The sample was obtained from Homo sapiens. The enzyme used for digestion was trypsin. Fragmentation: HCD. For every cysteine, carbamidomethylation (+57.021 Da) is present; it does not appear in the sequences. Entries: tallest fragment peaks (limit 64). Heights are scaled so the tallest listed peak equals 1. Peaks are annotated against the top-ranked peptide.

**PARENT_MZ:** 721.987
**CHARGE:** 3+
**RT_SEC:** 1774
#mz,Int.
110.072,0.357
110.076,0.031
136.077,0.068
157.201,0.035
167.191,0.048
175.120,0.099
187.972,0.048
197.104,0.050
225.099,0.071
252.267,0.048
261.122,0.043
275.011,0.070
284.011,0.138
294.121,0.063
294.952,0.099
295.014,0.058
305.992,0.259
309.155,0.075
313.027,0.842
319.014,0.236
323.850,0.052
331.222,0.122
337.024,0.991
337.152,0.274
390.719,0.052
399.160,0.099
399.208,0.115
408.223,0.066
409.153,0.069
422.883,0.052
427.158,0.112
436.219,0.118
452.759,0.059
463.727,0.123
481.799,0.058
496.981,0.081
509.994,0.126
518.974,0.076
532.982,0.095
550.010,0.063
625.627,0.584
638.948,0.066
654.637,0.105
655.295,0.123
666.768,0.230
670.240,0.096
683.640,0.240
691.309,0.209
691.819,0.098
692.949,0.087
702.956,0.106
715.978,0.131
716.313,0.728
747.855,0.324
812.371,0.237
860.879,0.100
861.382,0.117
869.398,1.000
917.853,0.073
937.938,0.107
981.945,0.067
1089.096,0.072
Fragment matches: 175.120 -> y1, 331.222 -> y2, 399.208 -> y6(2+), 463.727 -> y7(2+), 691.309 -> y10(2+), 747.855 -> y11(2+), 812.371 -> y12(2+), 869.398 -> y13(2+), 937.938 -> y14(2+), 683.640 -> y16(3+), 427.158 -> b4, 670.240 -> b6, 860.879 -> y13-17(2+), 409.153 -> b4-18, 399.160 -> a4, 715.978 -> precursor-18(3+), 716.313 -> precursor-17(3+), 110.072 -> H immonium, 136.077 -> Y immonium, 861.382 -> y13-17(2+) M+1
Best match: DSSHNELYYEEAEHERR
Reliability: 0.99
Explained intensity: 43%
Bond coverage: 10 of 16
Protein's organism: Homo sapiens
Precursor neutral mass: 2162.939 Da
Stretches of unproven order: Y8-E10, A12-E15